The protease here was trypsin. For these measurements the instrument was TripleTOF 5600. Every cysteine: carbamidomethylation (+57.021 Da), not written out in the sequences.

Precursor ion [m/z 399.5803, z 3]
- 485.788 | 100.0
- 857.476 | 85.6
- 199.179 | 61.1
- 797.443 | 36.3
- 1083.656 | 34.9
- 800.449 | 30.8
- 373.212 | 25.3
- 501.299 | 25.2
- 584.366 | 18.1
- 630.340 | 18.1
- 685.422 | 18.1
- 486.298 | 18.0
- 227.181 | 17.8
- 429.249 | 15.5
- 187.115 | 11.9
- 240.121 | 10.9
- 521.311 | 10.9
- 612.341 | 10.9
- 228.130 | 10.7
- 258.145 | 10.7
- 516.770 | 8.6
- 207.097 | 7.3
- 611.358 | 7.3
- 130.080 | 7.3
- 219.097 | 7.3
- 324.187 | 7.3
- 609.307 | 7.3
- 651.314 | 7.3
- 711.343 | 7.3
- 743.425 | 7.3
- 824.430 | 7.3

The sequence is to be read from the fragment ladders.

Precursor m/z = 399.5803, charge = 3+, neutral mass = 1195.719 Da.

y ions in order from the C-terminus, measured from water plus a proton (19.018):
y? 373.212: +354.194 = unidentified residues
y? 501.299: +128.087 = K
y? 630.340: +129.041 = E
y? 743.425: +113.085 = L/I
y? 800.449: +57.024 = G
y? 857.476: +57.027 = G
y? 1083.656: +226.180 = perhaps L/I + L/I
Gap between the last y ion and the whole peptide (MH+): 113.07 = L/I

That gives L<226.180>GGLEK<354.194>; these steps do not settle the rest. Mass does not tell L from I, so L stands for either.

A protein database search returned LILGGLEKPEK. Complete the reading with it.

IL weighs 226.168, for the gap of 226.180.
PEK weighs 354.190, for the gap of 354.194.
Whole peptide: calculated 1195.718 Da, measured 1195.719.

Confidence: almost certain, 99%
Fragment assignments: a2+ 199.179, y2-H2O+ 258.145, y3+ 373.212, y9++ 485.788, y4+ 501.299, y5-H2O+ 612.341, y5+ 630.340, y6+ 743.425, y7+ 800.449, y8+ 857.476, y10+ 1083.656